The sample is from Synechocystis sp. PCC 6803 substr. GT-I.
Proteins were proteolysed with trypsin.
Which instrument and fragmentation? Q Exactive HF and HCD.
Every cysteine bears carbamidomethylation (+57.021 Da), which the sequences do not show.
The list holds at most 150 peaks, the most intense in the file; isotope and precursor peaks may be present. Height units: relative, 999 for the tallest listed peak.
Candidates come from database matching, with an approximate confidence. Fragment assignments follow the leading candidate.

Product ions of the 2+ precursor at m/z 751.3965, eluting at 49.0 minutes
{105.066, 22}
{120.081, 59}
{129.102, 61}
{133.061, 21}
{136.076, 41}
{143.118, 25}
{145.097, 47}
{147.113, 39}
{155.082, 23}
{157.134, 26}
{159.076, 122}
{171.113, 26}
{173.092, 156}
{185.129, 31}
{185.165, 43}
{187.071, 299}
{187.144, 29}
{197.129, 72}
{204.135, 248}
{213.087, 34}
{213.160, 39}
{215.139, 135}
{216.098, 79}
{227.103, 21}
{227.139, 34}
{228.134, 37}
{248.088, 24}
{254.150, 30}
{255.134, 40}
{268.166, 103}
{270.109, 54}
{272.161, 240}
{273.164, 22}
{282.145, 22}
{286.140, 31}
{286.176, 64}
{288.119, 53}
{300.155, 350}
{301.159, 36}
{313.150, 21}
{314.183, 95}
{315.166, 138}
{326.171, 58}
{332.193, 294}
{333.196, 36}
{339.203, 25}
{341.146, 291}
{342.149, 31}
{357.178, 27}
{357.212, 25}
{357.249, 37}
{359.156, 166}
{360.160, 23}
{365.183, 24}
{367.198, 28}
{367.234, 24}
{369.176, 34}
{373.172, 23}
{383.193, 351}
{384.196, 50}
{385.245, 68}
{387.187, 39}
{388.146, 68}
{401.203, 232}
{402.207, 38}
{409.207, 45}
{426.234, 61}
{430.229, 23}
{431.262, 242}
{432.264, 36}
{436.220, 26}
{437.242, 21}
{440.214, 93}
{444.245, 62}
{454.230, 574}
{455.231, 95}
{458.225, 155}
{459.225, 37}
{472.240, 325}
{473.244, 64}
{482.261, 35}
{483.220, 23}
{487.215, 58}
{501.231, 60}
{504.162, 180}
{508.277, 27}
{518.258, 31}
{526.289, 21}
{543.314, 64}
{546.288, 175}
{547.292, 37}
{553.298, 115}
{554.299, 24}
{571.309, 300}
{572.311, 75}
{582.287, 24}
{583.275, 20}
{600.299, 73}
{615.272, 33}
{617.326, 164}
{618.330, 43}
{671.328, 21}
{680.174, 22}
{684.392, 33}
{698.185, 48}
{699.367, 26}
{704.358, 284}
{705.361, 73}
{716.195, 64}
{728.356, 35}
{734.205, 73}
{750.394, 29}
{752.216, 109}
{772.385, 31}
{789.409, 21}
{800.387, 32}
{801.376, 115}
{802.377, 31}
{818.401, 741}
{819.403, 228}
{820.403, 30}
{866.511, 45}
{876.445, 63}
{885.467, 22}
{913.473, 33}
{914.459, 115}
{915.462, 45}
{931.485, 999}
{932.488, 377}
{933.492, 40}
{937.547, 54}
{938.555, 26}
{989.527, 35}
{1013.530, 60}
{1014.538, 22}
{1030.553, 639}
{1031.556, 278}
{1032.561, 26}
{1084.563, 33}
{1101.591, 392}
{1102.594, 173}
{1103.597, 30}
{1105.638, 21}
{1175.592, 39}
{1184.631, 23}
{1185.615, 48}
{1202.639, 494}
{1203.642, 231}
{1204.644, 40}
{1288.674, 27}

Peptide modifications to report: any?
None to report.

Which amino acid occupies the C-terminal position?
It is lysine (K).

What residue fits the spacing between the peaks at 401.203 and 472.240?
The two peaks differ by 71.037; this matches alanine (A), residue mass 71.037.

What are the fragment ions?
  129.10 y1-H2O
  143.12 internal AV-CO
  145.10 internal TA-CO
  147.11 y1
  155.08 internal TA-H2O
  157.13 internal AI-CO
  159.08 a2
  171.11 internal AV
  173.09 internal TA
  185.13 internal AI
  185.17 internal VI-CO
  187.07 b2
  187.14 internal IT-CO
  197.13 internal IT-H2O
  204.14 y2
  213.16 internal VI
  215.14 internal IT
  228.13 internal IN
  268.17 internal AIT-H2O
  272.16 a3
  273.16 a3 M+1
  282.15 b3-H2O
  286.14 internal ADV
  286.18 internal AIT
  300.16 b3
  301.16 b3 M+1
  314.18 y3-H2O
  315.17 y3-NH3
  332.19 y3
  333.20 y3 M+1
  357.21 internal AITA
  373.17 internal SADV
  383.19 b4-H2O
  384.20 b4-H2O M+1
  385.25 internal ITAV
  388.15 internal NSAD
  401.20 b4
  402.21 b4 M+1
  431.26 y4
  432.26 y4 M+1
  444.25 a5
  454.23 b5-H2O
  455.23 b5-H2O M+1
  472.24 b5
  473.24 b5 M+1
  543.31 a6
  546.29 y5
  547.29 y5 M+1
  553.30 b6-H2O
  554.30 b6-H2O M+1
  571.31 b6
  572.31 b6 M+1
  600.30 y6-NH3
  617.33 y6
  618.33 y6 M+1
  684.39 b7
  704.36 y7
  705.36 y7 M+1
  800.39 y8-H2O
  801.38 y8-NH3
  802.38 y8-NH3 M+1
  818.40 y8
  819.40 y8 M+1
  820.40 y8 M+2
  885.47 b9
  913.47 y9-H2O
  914.46 y9-NH3
  915.46 y9-NH3 M+1
  931.49 y9
  932.49 y9 M+1
  933.49 y9 M+2
  1013.53 y10-NH3
  1014.54 y10-NH3 M+1
  1030.55 y10
  1031.56 y10 M+1
  1032.56 y10 M+2
  1084.56 y11-NH3
  1101.59 y11
  1102.59 y11 M+1
  1103.60 y11 M+2
  1184.63 y12-H2O
  1185.62 y12-NH3
  1202.64 y12
  1203.64 y12 M+1
  1204.64 y12 M+2

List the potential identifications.
DAITAVINSADVQGK
Confidence: 99%

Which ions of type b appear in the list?
b2, b3, b4, b5, b6, b7 and b9.

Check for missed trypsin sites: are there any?
No, none.